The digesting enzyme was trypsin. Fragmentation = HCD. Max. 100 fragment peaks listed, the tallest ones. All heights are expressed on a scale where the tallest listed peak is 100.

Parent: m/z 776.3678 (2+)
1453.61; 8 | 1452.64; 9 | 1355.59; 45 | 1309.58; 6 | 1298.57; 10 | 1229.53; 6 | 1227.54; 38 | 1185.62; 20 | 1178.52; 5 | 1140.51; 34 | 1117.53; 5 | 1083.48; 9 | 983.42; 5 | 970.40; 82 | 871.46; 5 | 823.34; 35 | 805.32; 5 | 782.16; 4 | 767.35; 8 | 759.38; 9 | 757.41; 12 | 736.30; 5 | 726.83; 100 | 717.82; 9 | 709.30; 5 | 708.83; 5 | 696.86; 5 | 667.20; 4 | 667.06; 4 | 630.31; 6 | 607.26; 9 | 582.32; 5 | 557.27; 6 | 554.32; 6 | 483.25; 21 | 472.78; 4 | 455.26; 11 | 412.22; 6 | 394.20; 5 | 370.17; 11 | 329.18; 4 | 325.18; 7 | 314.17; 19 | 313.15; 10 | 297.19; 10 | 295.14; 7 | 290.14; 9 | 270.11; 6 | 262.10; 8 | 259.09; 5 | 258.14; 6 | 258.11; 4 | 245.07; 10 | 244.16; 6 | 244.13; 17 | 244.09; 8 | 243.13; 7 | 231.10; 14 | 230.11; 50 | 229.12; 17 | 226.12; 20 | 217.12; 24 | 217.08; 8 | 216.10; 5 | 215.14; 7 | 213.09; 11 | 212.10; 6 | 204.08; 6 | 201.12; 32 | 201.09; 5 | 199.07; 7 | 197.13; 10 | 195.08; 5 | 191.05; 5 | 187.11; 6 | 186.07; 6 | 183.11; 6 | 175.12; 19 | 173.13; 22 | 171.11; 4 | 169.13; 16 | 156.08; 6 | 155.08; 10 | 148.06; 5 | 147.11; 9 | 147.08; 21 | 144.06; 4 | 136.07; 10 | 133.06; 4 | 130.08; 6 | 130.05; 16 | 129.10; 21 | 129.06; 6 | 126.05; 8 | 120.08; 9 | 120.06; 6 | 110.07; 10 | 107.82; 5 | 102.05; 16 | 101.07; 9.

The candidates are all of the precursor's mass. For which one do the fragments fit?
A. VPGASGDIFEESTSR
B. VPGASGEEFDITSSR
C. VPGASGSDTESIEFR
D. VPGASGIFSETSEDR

VPGASGIFSETSEDR, labeled D.

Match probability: 0.99
Assigned peaks:
mz,ion
726.83,y14++
970.40,y8+
1355.59,y13+
1227.54,y11+
823.34,y7+
1140.51,y10+
483.25,internal PGASGI
226.12,internal PGA
175.12,y1+
169.13,a2+
102.05,E immonium
370.17,internal PGASG
297.19,a4+
1298.57,y12+
313.15,internal PGAS
197.13,b2+
717.82,y14-H2O++
607.26,y5+
120.08,F immonium
1452.64,y14+
1083.48,y9+
290.14,y2+
767.35,p-H2O++
325.18,b4+
412.22,b5+
258.14,internal SGI
554.32,a7+
394.20,b5-H2O+
736.30,y6+
216.10,internal GAS
805.32,y7-H2O+
582.32,b7+
329.18,internal ASGI